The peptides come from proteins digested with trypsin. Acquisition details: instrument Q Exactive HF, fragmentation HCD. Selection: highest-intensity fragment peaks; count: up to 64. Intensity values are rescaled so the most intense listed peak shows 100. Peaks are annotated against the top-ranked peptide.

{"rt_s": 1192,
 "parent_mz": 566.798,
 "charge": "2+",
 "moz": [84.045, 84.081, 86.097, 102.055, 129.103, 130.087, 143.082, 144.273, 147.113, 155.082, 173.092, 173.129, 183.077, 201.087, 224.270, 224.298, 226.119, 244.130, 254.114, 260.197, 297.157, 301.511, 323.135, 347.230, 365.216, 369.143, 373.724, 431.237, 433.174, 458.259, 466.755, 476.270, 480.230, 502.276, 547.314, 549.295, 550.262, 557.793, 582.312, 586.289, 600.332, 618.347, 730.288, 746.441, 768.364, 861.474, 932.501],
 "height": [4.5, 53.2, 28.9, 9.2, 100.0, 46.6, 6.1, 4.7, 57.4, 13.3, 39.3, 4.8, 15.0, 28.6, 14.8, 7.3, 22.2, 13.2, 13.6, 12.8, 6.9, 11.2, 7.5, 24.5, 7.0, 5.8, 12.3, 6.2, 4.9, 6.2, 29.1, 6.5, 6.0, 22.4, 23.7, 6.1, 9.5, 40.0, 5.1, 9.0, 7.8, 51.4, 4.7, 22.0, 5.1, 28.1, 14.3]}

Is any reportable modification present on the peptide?
No reportable modification.

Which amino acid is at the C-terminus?
K, that is, lysine.

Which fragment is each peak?
147.113 [y1] | 260.197 [y2] | 347.230 [y3] | 476.270 [y4] | 547.314 [y5] | 618.347 [y6] | 746.441 [y7] | 373.724 [y7^2+] | 861.474 [y8] | 431.237 [y8^2+] | 932.501 [y9] | 466.755 [y9^2+] | 502.276 [y10^2+] | 201.087 [b2] | 586.289 [b6] | 129.103 [y1-18] | 130.087 [y1-17] | 458.259 [y4-18] | 600.332 [y6-18] | 365.216 [y7-17^2+] | 183.077 [b2-18] | 254.114 [b3-18] | 369.143 [b4-18] | 768.364 [b8-18] | 102.055 [a1] | 173.092 [a2] | 244.130 [a3] | 557.793 [p-18^2+] | 143.082 [internal-AA] | 84.045 [immonium E-18] | 84.081 [immonium K-17] | 86.097 [immonium L/I]

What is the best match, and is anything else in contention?
EAADKAAESLK
Probability correct: 0.99

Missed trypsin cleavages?
Yes, 1; the enzyme did not cut after K5.

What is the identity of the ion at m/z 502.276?
The annotation at m/z 502.276 is y10^2+, which stands for the last 10 residues (AADKAAESLK), charge 2+.